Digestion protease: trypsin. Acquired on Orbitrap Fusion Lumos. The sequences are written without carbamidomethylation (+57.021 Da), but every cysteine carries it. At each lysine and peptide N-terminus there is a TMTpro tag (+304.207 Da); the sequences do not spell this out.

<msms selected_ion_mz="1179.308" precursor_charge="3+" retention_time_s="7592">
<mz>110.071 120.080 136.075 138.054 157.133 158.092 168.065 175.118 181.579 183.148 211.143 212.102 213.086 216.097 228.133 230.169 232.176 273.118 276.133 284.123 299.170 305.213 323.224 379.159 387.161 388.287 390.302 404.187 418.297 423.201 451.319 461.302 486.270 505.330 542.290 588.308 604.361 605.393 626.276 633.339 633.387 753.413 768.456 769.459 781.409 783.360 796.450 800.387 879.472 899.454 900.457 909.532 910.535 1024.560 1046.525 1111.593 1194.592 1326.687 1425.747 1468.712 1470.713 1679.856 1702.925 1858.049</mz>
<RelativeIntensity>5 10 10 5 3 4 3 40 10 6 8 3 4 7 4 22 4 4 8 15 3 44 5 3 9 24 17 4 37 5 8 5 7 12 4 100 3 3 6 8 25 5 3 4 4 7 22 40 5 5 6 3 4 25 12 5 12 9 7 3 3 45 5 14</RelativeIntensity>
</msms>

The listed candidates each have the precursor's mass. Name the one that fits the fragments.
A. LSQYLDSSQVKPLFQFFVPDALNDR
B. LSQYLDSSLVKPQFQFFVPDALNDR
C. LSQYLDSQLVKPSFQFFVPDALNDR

A (LSQYLDSSQVKPLFQFFVPDALNDR).

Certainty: very high, 99%
Fragment assignments: immonium F 120.08; immonium Y 136.08; y1-NH3 158.09; y1 175.12; int PL-CO 183.15; int PL 211.14; int PD 213.09; int SQ 216.10; int QV 228.13; y2-NH3 273.12; int FQ 276.13; int PDA 284.12; int ALN 299.17; whole tag 305.21; int SQY 379.16; y3-NH3 387.16; a1 390.30; y3 404.19; b1 418.30; int FQF 423.20; int PLFQ 486.27; b2 505.33; y5 588.31; a3 605.39; int PDALND 626.28; int PLFQF 633.34; b3 633.39; a4 768.46; y7-NH3 783.36; b4 796.45; y7 800.39; y8 899.45; b5 909.53; b6 1024.56; y9 1046.53; b7 1111.59; b9 1326.69; b10 1425.75; y12 1468.71; b11 1858.05